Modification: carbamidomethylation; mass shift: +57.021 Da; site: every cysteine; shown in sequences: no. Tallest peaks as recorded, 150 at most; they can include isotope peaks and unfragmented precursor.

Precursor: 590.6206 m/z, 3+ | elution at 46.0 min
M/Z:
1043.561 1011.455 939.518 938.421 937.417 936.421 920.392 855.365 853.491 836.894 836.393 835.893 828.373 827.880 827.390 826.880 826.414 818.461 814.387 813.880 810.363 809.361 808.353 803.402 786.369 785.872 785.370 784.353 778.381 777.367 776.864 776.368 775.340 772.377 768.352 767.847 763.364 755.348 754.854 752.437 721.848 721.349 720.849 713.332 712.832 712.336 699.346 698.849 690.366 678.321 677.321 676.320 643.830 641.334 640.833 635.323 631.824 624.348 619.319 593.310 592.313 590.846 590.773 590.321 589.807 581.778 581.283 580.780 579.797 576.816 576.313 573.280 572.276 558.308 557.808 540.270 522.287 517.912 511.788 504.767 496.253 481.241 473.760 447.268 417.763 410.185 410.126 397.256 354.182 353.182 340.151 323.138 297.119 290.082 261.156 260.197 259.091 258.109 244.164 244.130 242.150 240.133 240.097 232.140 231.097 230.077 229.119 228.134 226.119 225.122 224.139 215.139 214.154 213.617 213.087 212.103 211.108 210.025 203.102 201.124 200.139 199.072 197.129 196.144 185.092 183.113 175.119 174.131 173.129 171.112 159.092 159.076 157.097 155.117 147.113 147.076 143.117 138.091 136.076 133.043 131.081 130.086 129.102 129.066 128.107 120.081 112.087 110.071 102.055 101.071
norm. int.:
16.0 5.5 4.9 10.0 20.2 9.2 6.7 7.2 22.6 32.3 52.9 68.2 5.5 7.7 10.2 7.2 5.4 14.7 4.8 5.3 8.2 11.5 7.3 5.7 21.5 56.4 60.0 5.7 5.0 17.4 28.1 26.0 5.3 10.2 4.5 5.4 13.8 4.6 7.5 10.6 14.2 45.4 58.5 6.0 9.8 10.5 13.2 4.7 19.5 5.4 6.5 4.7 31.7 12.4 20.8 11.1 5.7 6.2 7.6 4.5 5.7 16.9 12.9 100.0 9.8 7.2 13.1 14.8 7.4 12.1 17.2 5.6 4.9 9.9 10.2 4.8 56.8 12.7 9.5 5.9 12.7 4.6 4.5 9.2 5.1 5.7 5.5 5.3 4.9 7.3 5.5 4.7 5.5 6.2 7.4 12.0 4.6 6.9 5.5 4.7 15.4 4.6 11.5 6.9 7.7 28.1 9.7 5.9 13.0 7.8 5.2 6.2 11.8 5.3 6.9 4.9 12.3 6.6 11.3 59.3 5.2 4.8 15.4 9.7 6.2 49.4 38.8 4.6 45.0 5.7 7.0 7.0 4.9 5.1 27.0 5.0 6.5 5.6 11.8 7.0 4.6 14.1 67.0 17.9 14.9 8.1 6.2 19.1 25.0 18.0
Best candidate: VTECEEEIKGYTRR
Confidence in the match: 0.99
Modified residues: only the fixed ones; Molecular formula: C73H120N22O27S; Backbone bonds with an ion: 8 of 13; Source protein: Tropomyosin (DPMN_114642, A0A9D4QRY0); Order not shown by the fragments: I8-R13
Peak assignments: y13^2+ (835.893), y12^2+ (785.370), b2 (201.124), y11^2+ (720.849), y12^2+ isotope (785.872), y13^2+ isotope (836.393), b2-18 (183.113), y11^2+ isotope (721.349), a2 (173.129), y1 (175.119), y13^2+ 2nd isotope (836.894), y12-17^2+ (776.864), y12-18^2+ (776.368), imm(E) (102.055), y12^2+ 2nd isotope (786.369), y10^2+ (640.833), y12-17^2+ isotope (777.367), y9^2+ (576.313), y11^2+ 2nd isotope (721.848), y10^2+ isotope (641.334), y9^2+ isotope (576.816), imm(Y) (136.076), y5-17 (635.323), y11-17^2+ (712.336), y11-17^2+ isotope (712.832), y8^2+ (511.788), y7^2+ (447.268), y13-18^2+ (826.880), imm(C(cam)) (133.043), imm(R-17) (112.087), y11-17^2+ 2nd isotope (713.332), y10-18^2+ (631.824), a2 isotope (174.131)

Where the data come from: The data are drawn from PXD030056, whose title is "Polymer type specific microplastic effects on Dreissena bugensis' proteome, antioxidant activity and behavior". Sampled organism(s): Dreissena rostriformis bugensis. Digestive gland lysed in urea/thiourea/CHAPS buffer, sonicated, reduced, alkylated and trypsin-digested in solution; nano-LC on PepMap C18 (50 cm) with 170 min gradient; Q Exactive HF-X data-dependent acquisition, top 15. Sample details: material: digestive gland. The digest was prepared with trypsin. For these measurements the instrument was Q Exactive HF-X.